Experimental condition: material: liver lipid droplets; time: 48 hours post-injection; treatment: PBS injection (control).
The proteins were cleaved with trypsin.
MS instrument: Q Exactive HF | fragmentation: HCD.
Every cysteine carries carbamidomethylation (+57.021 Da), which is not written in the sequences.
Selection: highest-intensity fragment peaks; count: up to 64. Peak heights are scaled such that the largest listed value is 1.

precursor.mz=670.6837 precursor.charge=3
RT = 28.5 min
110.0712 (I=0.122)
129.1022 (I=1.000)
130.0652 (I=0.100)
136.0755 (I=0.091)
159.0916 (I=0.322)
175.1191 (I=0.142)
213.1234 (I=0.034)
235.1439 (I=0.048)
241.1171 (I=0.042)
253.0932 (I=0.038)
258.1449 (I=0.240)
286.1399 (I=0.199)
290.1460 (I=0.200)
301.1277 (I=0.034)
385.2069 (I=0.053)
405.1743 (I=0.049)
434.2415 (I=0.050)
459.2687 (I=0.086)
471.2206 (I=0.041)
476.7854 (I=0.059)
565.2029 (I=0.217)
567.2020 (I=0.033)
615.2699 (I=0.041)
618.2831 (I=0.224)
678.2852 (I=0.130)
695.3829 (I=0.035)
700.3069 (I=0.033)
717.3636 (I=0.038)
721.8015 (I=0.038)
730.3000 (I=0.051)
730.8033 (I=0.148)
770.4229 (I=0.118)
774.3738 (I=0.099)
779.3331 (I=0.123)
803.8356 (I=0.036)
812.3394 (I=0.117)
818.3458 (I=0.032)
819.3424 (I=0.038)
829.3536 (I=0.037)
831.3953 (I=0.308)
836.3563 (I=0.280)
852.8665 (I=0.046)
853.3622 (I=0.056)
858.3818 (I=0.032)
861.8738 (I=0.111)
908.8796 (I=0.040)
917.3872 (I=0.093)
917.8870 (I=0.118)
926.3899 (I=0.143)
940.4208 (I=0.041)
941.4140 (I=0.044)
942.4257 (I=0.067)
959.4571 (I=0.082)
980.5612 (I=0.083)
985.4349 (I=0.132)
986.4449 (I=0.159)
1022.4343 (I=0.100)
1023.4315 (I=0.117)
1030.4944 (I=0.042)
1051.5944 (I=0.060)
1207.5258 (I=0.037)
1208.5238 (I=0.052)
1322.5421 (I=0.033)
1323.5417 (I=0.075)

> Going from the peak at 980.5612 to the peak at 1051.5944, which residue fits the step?
The residue matching the gap of 71.0332 is alanine (A), residue mass 71.0371.

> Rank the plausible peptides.
#1 YVIHTVGPIAQGGVGEEQR (prob. 0.99)

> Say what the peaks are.
831.40: y8 | 258.14: TVG internal | 618.28: y5 | 286.14: VGE internal | 175.12: y1 | 110.07: H immonium | 770.42: b7 | 774.37: y7 | 136.08: Y immonium | 980.56: b9 | 959.46: y9 | 942.43: y9-NH3 | 1051.59: b10 | 434.24: b8^2 | 235.14: a2 | 1030.49: y10 | 471.22: y9-H2O^2 | 717.36: y6 | 695.38: b6-H2O

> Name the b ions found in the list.
b7, b8, b9 and b10.

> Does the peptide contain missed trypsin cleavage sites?
Zero missed sites.

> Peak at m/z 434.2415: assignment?
The peak at m/z 434.2415 is the ion b8^2, which here means the first 8 residues (YVIHTVGP), charge 2+.